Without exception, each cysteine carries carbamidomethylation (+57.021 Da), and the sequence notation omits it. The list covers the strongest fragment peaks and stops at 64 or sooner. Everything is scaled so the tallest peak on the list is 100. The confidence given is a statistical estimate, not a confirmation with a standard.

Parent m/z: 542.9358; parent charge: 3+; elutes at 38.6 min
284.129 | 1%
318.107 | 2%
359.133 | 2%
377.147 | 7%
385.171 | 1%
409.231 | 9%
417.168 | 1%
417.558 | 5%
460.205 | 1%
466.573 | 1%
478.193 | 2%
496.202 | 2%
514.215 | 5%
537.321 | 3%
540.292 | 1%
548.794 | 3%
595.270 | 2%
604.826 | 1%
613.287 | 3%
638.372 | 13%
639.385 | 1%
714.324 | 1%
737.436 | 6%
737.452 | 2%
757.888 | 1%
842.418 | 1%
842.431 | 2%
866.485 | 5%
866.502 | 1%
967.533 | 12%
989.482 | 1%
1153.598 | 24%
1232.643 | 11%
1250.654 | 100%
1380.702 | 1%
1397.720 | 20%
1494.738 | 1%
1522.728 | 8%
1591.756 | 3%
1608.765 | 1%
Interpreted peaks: 359.133 (b3-H2O), 377.147 (b3), 385.171 (int. PGET), 409.231 (y3), 417.558 (y11 3+), 514.215 (int. PGETE), 537.321 (y4), 548.794 (y9 2+), 613.287 (int. PGETEV), 638.372 (y5), 737.436 (y6), 866.485 (y7), 967.533 (y8), 1153.598 (y10), 1232.643 (y11-H2O), 1250.654 (y11), 1380.702 (y12-NH3), 1397.720 (y12), 1494.738 (y13-H2O)
Interpretation: NDFPGETEVTKPHR - secure, 99%
PTMs: none; Matched intensity: 86%; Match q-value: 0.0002; Precursor neutral mass: 1625.786 Da; Stretches of unproven order: N1-D2, P12-R14

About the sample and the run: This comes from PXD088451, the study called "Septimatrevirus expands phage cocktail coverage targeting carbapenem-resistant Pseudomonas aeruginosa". The digest was prepared with trypsin. Which instrument? timsTOF HT.